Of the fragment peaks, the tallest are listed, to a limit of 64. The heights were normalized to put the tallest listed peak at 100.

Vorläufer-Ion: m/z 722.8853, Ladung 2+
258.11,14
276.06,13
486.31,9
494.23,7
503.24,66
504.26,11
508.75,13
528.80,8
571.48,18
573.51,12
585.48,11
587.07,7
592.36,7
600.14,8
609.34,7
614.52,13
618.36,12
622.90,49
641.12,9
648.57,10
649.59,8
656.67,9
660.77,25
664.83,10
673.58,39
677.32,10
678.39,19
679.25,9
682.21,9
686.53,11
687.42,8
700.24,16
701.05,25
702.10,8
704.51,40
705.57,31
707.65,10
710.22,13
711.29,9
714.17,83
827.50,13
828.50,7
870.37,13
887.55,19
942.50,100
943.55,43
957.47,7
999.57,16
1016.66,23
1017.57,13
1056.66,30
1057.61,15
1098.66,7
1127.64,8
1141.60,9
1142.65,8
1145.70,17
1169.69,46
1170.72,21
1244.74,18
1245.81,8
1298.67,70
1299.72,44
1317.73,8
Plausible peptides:
* VTVEERLDNLEK | firm
Molecular formula: C61H105N17O23
Calculated mass: 1443.7569 Da
Share of listed intensity explained: 67%
Bond coverage: 10 of 11
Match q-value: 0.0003
Fragment annotation: {"258.11": "y2-H2O", "276.06": "y2", "486.31": "y4-NH3", "503.24": "y4", "504.26": "y4 M+1", "508.75": "y8^2+", "573.51": "y9^2+", "585.48": "b10^2+", "618.36": "y5", "622.90": "y10^2+", "673.58": "y11^2+", "714.17": "precursor-H2O^2+", "827.50": "b7", "828.50": "b7 M+1", "887.55": "y7", "942.50": "b8", "943.55": "b8 M+1", "999.57": "y8-NH3", "1016.66": "y8", "1017.57": "y8 M+1", "1056.66": "b9", "1057.61": "b9 M+1", "1127.64": "y9-H2O", "1145.70": "y9", "1169.69": "b10", "1170.72": "b10 M+1", "1244.74": "y10", "1245.81": "y10 M+1", "1298.67": "b11", "1299.72": "b11 M+1"}

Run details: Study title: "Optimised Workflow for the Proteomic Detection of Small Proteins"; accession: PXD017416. The sample originates from Bacillus subtilis subsp. subtilis str. 168. Sample conditions: strain: 168 trp+; material: cells (intracellular proteins); extract: Lys-C digest; method: LTQ Orbitrap Elite, CID. Fragmentation mode: CID. Fragment m/z values are accurate only to about 0.5.